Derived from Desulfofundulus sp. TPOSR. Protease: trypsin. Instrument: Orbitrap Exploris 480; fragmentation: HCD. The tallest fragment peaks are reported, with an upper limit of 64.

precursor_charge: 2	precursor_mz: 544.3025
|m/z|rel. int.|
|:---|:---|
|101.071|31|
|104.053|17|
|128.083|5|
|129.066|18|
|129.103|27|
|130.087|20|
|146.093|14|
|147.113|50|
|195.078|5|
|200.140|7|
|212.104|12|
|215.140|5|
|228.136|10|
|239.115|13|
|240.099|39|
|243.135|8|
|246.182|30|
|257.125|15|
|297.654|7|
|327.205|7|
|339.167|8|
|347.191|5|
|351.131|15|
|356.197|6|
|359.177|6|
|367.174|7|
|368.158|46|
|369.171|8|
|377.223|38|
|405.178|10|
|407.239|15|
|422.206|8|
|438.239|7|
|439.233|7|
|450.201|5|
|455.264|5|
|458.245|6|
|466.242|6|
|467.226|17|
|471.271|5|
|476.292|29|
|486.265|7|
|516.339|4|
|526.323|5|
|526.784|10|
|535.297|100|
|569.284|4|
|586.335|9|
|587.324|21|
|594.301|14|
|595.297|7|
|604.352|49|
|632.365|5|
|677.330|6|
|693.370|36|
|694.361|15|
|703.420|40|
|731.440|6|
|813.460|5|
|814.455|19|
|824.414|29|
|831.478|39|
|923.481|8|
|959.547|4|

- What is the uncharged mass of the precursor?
  Take the m/z, subtract 1.00728, multiply what remains by 2, and you get 1086.590 Da.

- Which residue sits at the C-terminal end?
  K, lysine.

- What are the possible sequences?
  QQQVQVMVK - very high

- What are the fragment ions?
  a1 at 101.071, immonium M at 104.053, y1-H2O at 129.103, y1-NH3 at 130.087, y1 at 147.113, internal-QV-CO at 200.140, internal-QV at 228.136, b2-H2O at 239.115, b2-NH3 at 240.099, y2 at 246.182, b2 at 257.125, internal-VQV at 327.205, internal-QQV at 356.197, internal-QVM at 359.177, b3-H2O at 367.174, b3-NH3 at 368.158, y3 at 377.223, internal-QVQV at 455.264, internal-VQVM at 458.245, b4-H2O at 466.242, b4-NH3 at 467.226, y4 at 476.292, parent-H2O(2+) at 535.297, y5-NH3 at 587.324, b5-H2O at 594.301, y5 at 604.352, b6-H2O at 693.370, b6-NH3 at 694.361, y6 at 703.420, y7-NH3 at 814.455, b7-H2O at 824.414, y7 at 831.478, b8-H2O at 923.481, y8 at 959.547

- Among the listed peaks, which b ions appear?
  b2.

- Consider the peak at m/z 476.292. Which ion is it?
  Identity of m/z 476.292: y4 - the last 4 residues (VMVK), charge 1+.

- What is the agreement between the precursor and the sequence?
  Calc. m/z 544.3001, error +4.5 ppm.

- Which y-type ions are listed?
  y1, y2, y3, y4, y5, y6, y7 and y8.